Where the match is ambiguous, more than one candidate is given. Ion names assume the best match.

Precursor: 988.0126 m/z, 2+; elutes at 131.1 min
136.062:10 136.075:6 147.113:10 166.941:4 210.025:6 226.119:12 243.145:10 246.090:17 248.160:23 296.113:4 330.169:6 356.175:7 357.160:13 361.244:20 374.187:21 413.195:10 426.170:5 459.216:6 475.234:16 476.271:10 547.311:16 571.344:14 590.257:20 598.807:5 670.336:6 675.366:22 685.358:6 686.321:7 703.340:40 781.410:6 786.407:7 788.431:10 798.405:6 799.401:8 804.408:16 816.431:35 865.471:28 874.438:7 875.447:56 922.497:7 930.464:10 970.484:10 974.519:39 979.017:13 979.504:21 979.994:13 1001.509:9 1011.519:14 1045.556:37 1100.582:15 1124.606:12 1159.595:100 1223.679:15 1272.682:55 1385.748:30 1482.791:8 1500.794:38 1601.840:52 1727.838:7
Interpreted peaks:
147.113: y1
248.160: y2
361.244: y3
476.271: y4
547.311: y5
675.366: y6
804.408: y7
875.447: y8
974.519: y9
1045.556: y10
1159.595: y11
1272.682: y12
1385.748: y13
1500.794: y14
1601.840: y15
865.471: y16^2
922.497: y17^2
246.090: b2
374.187: b3
475.234: b4
590.257: b5
703.340: b6
816.431: b7
930.464: b8
1001.509: b9
1100.582: b10
786.407: y7-H2O
1482.791: y14-H2O
356.175: b3-H2O
357.160: b3-NH3
686.321: b6-NH3
799.401: b7-NH3
788.431: a7
979.017: precursor-H2O^2
979.504: precursor-NH3^2
243.145: int(NK)
459.216: int(NKTD)
Sequence: MNKTDLINAVAEQADLTK, 99%
Modifications: none
Monoisotopic mass: 1974.0092 Da
Share of listed intensity explained: 82%
Bonds covered: 17 of 17
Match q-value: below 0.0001
Neutral mass: 1974.011 Da

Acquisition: Sample: Staphylococcus aureus. The sample: material: cytoplasmic proteins; method: label-free nanoLC-MS/MS. The peptides come from proteins digested with trypsin.